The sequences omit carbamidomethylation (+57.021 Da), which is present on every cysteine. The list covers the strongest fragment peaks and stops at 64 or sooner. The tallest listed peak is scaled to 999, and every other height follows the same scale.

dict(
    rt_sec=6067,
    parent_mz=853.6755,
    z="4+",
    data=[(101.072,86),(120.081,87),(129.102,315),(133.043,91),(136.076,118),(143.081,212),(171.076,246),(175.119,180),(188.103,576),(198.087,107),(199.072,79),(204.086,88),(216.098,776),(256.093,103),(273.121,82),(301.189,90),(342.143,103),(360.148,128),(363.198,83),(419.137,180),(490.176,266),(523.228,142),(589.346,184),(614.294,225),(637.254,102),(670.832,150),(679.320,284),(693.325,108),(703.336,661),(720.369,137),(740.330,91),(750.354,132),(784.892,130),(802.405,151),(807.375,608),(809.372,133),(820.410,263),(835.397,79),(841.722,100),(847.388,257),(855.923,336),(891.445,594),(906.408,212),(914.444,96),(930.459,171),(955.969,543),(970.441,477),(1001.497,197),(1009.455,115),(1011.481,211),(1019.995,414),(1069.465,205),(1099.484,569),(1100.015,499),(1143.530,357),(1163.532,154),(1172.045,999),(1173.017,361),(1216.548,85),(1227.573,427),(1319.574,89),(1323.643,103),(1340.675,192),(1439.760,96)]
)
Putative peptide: NSLHLYGESAQQGLSQDSSPVLVAQVPNESTR
Match probability: 90%
PTMs: none | Calculated mass: 3410.6702 Da | Explained intensity: 17% | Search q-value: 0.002 | Source protein: Ras-related protein Rab-19 (Rab19, P35294) | Location: 183-214 | Species: Mus musculus
Assigned peaks: 101.072 is imm(Q), 136.076 is imm(Y), 175.119 is y1, 363.198 is y3, 693.325 is b13 2+, 703.336 is y6, 802.405 is y7, 906.408 is b17-NH3 2+, 914.444 is b8, 930.459 is y8, 1001.497 is y9, 1100.015 is b21 2+
Likely co-fragmented peptide: NTGSCQEAAAEVLKEYGAGVCSTR (3+), giving 216.098 is b2, 273.121 is b3, 360.148 is b4, 523.228 is y4, 679.320 is y6, 750.354 is y7, 807.375 is y8, 970.441 is y9, 1099.484 is y10, 1227.573 is y11

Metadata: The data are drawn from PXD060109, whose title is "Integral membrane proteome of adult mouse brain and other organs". Derived from Mus musculus. The sample: genotype: wild type; material: intestine; extract: integral membrane fraction (carbonate-extracted); time: adult. The sample was digested using trypsin.